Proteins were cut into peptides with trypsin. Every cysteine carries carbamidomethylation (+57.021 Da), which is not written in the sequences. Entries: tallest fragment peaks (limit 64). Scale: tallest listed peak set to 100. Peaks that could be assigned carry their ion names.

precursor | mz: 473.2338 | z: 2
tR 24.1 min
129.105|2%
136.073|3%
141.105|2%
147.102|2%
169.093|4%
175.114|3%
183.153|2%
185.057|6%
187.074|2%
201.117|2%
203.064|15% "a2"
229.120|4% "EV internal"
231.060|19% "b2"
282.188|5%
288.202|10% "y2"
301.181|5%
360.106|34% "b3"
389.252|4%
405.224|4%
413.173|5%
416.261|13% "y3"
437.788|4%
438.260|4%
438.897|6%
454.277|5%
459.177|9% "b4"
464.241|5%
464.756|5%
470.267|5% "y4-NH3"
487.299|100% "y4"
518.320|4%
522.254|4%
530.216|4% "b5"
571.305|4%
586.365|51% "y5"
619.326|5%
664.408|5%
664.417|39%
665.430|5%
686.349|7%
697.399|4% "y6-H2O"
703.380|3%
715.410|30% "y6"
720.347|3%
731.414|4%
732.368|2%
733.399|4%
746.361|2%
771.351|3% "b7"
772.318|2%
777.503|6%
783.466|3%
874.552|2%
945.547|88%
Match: DDEVAQLR, firm, 99%
PTMs: none | Elemental formula: C38H64N12O16 | Calculated mass: 944.4563 Da | Share of listed intensity explained: 52% | Bond coverage: 6 of 7 | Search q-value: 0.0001 | Order not shown by the fragments: none